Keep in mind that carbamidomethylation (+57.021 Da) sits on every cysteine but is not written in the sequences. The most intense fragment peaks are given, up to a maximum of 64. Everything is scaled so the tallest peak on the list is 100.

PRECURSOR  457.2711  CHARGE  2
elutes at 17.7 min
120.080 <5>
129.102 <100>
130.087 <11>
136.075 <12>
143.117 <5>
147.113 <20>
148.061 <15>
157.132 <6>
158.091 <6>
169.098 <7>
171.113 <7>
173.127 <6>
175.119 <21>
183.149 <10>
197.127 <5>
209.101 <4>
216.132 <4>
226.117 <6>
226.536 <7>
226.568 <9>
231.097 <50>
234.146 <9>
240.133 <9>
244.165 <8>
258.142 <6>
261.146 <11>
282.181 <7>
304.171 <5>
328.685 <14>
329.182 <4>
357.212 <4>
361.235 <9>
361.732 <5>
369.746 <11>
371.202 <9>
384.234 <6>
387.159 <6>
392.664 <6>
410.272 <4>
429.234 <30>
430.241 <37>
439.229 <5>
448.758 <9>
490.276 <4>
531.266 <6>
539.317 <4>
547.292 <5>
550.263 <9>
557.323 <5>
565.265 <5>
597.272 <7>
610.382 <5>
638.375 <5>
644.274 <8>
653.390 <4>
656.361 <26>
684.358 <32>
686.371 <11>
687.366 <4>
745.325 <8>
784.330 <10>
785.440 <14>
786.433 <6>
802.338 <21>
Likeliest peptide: KVEKPALE, probability 90%
Molecular formula: C41H72N10O13 | Calculated mass: 912.5280 Da | Cleavages seen: 6 of 7 | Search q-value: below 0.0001 | Neutral mass: 912.528 Da | Residues whose order the peaks leave open: P5-A6
Fragment annotation:
148.061,y1
261.146,y2
357.212,b3
429.234,y4
448.758,p-NH3²⁺
539.317,y5-H2O
557.323,y5
653.390,b6
686.371,y6
785.440,y7

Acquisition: The specimen is from Fervidobacterium pennivorans DSM 9078. Experimental condition: strain: DSM 9078; genome: CP003260. Peptides were generated by digestion with trypsin. What were the spectra measured on? Orbitrap Exploris 480.